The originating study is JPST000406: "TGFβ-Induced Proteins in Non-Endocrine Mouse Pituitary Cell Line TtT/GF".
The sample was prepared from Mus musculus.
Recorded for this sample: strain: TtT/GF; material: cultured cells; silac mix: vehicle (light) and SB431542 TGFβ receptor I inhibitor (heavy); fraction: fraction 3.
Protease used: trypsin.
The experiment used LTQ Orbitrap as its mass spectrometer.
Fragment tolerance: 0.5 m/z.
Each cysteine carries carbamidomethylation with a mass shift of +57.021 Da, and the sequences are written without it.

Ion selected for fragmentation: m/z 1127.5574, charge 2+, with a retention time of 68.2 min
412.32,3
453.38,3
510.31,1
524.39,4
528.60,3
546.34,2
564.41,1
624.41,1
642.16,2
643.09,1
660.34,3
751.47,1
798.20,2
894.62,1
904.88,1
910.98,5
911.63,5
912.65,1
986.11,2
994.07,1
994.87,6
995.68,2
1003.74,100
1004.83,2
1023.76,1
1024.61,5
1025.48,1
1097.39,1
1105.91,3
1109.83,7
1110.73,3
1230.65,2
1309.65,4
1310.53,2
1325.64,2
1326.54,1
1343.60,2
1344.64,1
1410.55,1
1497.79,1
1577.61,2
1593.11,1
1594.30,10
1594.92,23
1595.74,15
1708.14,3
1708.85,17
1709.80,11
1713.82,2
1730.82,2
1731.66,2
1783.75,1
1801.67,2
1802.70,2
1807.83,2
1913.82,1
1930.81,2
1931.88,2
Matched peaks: y4 (453.38), y5 (524.39), b5 (546.34), b6-H2O (642.16), b6-H2O 13C (643.09), b6 (660.34), y7 (751.47), y15++ (798.20), y8 (911.63), y8 13C (912.65), y19++ (1003.74), y9 (1024.61), y9 13C (1025.48), b12 (1230.65), y12 (1309.65), y12 13C (1310.53), b13-H2O (1325.64), y15 (1594.92), y15 13C (1595.74), y16 (1708.85), y16 13C (1709.80), b16 (1730.82), b16 13C (1731.66), b18 (1930.81), b18 13C (1931.88)
Match: TFPTVNPSTGEVICQVAEGNK(+6) (99%)
Mods: a heavy SILAC label on K21
Matched intensity: 74%
Taxon: Mus musculus